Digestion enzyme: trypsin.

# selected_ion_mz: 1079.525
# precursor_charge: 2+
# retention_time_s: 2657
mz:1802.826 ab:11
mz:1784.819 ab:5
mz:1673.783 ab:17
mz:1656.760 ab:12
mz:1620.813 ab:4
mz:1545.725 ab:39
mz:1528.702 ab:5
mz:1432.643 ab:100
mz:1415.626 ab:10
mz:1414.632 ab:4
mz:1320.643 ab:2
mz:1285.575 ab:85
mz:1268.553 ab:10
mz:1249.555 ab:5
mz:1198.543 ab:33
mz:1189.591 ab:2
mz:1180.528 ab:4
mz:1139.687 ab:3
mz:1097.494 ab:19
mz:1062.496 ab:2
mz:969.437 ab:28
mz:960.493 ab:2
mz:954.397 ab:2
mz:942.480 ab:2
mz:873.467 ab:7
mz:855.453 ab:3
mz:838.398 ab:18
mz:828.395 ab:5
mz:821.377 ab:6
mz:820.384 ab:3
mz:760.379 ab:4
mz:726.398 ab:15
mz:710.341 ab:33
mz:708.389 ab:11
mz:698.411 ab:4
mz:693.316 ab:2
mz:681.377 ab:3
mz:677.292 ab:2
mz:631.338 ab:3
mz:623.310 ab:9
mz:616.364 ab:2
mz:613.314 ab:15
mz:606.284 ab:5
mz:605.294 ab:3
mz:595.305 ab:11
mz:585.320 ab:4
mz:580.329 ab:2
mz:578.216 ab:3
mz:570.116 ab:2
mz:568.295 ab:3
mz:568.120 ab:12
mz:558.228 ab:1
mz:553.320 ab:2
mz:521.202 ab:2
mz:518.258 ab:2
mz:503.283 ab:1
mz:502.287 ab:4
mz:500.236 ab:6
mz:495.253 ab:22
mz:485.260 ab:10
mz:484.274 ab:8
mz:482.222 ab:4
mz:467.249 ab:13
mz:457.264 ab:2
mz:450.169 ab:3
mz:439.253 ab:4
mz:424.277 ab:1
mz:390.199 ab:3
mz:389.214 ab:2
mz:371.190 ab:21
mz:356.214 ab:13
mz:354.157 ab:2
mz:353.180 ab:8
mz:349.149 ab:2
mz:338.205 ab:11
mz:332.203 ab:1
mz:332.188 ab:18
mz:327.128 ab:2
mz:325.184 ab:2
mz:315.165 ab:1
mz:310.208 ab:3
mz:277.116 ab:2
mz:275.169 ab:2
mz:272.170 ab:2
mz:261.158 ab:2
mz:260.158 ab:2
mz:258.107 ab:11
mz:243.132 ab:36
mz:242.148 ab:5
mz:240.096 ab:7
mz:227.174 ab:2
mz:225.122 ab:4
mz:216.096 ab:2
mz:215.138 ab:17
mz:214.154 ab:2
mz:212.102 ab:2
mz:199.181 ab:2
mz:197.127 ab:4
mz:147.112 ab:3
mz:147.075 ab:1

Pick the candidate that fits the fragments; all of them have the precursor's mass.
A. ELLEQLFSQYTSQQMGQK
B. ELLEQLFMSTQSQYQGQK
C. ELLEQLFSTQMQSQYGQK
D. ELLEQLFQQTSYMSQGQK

The answer is C. b and y ions matched: 16 for A, 17 for B, 24 for C and 14 for D.

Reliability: very high, 99%
Fragment annotation: 147.112: y1, 214.154: int(QL-CO), 215.138: a2, 216.096: int(QS), 225.122: b2-H2O, 227.174: int(LL), 240.096: int(EQ-H2O), 242.148: int(QL), 243.132: b2, 258.107: int(EQ), 261.158: int(LF), 275.169: y2, 315.165: y3-NH3, 332.188: y3, 338.205: b3-H2O, 349.149: int(QYG), 353.180: int(LEQ-H2O), 356.214: b3, 371.190: int(LEQ), 389.214: int(QLF), 457.264: a4, 467.249: b4-H2O, 484.274: int(LLEQ), 485.260: b4, 495.253: y4, 518.258: int(EQLF), 585.320: a5, 595.305: b5-H2O, 606.284: y5-NH3, 613.314: b5, 623.310: y5, 693.316: y6-NH3, 708.389: b6-H2O, 710.341: y6, 726.398: b6, 820.384: y7-H2O, 821.377: y7-NH3, 828.395: y14-H2O^2, 838.398: y7, 855.453: b7-H2O, 873.467: b7, 942.480: b8-H2O, 960.493: b8, 969.437: y8, 1097.494: y9, 1180.528: y10-H2O, 1189.591: b10, 1198.543: y10, 1268.553: y11-NH3, 1285.575: y11, 1320.643: b11, 1414.632: y12-H2O, 1415.626: y12-NH3, 1432.643: y12, 1528.702: y13-NH3, 1545.725: y13, 1656.760: y14-NH3, 1673.783: y14, 1784.819: y15-H2O, 1802.826: y15